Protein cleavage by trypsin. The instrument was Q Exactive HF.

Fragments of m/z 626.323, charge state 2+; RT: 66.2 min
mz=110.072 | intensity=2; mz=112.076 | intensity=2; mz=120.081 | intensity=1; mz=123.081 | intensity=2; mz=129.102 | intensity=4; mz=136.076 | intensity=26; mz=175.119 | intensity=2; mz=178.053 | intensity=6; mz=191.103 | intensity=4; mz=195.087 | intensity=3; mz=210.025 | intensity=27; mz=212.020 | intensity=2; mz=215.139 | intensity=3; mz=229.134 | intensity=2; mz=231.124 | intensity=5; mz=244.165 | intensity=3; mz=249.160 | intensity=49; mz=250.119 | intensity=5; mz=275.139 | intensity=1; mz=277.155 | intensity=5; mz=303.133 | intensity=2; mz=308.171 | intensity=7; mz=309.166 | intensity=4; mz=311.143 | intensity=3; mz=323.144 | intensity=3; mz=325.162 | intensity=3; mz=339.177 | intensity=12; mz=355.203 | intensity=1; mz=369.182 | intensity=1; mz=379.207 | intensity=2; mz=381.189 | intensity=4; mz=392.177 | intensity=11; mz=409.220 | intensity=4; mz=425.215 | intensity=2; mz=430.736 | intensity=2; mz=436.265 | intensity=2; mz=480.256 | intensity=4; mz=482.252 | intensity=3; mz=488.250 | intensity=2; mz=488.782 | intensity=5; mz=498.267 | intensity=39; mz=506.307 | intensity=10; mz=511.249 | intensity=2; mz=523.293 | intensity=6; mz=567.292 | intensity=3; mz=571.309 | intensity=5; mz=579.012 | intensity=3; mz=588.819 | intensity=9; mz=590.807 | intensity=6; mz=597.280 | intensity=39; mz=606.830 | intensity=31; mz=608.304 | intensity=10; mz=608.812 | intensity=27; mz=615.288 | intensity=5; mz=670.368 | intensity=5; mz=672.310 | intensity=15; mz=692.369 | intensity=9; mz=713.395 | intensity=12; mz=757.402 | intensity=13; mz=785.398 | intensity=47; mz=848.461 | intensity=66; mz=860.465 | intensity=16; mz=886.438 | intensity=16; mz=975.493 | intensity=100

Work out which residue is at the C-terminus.
Alanine, written A.

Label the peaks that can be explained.
110.072 [Imm-H] | 120.081 [Imm-F] | 136.076 [Imm-Y] | 191.103 [y(2)] | 249.160 [a(2)] | 277.155 [b(2)] | 308.171 [internal-HGL] | 369.182 [b(6)-NH3(2+)] | 392.177 [b(3)] | 409.220 [internal-HGLT] | 430.736 [y(8)(2+)] | 436.265 [internal-KHGL] | 480.256 [y(5)-H2O] | 488.250 [y(9)(2+)] | 498.267 [y(5)] | 713.395 [y(7)] | 860.465 [y(8)] | 975.493 [y(9)]

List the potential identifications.
YIDFSKHGLTA - 98%

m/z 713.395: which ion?
The peak at m/z 713.395 is assigned to y(7), which represents the last 7 residues (SKHGLTA), charge 1+.

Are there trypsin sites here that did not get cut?
The missed-cleavage count is 1, with no cut after K6.